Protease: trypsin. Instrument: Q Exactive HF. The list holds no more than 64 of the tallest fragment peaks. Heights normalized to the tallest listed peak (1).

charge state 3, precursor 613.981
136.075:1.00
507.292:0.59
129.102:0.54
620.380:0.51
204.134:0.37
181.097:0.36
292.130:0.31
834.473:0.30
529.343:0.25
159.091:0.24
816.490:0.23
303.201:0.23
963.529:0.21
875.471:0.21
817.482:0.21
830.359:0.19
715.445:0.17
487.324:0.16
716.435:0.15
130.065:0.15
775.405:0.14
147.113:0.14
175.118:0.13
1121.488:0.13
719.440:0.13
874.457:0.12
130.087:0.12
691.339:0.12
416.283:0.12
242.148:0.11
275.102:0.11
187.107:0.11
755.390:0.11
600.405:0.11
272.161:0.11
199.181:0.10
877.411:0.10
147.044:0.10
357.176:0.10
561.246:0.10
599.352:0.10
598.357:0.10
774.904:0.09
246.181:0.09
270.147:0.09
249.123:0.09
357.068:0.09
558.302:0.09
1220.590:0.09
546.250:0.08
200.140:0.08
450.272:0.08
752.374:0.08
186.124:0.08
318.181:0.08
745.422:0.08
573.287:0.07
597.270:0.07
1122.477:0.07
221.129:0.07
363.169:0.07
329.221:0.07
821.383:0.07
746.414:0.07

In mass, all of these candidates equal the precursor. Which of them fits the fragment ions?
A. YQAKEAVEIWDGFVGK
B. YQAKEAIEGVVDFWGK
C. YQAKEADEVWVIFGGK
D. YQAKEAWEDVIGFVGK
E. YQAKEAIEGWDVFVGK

Option D.

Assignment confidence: confident
Annotated peaks: y1-H2O = 129.102 | y1-NH3 = 130.087 | Imm-Y = 136.075 | y1 = 147.113 | Imm-W = 159.091 | y2-H2O = 186.124 | y2-NH3 = 187.107 | int(AK) = 200.140 | y2 = 204.134 | b2-NH3 = 275.102 | b2 = 292.130 | y3 = 303.201 | int(IGF) = 318.181 | b3 = 363.169 | y4 = 450.272 | y5 = 507.292 | b9^2 = 561.246 | y6 = 620.380 | b6 = 691.339 | y7 = 719.440 | y14^2 = 774.904 | y14^2 iso1 = 775.405 | y8 = 834.473 | b7 = 877.411 | y9 = 963.529 | b9 = 1121.488